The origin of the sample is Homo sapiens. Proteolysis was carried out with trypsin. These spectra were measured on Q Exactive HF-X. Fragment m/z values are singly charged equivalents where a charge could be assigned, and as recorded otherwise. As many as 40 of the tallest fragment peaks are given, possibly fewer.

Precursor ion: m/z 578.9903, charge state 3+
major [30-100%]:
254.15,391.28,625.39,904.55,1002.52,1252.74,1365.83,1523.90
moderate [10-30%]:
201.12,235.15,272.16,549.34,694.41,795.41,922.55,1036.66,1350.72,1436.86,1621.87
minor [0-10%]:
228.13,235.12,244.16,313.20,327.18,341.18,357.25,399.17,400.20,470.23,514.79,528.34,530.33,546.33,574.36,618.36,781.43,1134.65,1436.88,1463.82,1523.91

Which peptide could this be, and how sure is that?
* ISAISEK[Label:2H(4)]PLS[Phospho]PHPIR[Label:13C(6)] (0.99)

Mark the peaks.
391.28 y3, 528.34 y4, 625.39 y5, 313.20 y5++, 1002.52 y8, 1134.65 y9, 1350.72 y11, 1463.82 y12, 1621.87 y14, 201.12 b2, 272.16 b3, 694.41 y6-H3PO4, 904.55 y8-H3PO4, 1036.66 y9-H3PO4, 1252.74 y11-H3PO4, 1365.83 y12-H3PO4, 1436.86 y13-H3PO4, 1523.90 y14-H3PO4, 254.15 b3-H2O, 546.33 prec-H3PO4+++, 235.12 internal-PH

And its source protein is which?
Protein moonraker (KIAA0753, Q2KHM9), residues 817 to 831.

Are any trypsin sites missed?
Missed cleavages: none.

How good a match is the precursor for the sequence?
Referenced to the computed m/z of 578.9898, the error is +0.9 ppm.

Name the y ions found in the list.
y3, y4, y5, y8, y9, y11, y12 and y14.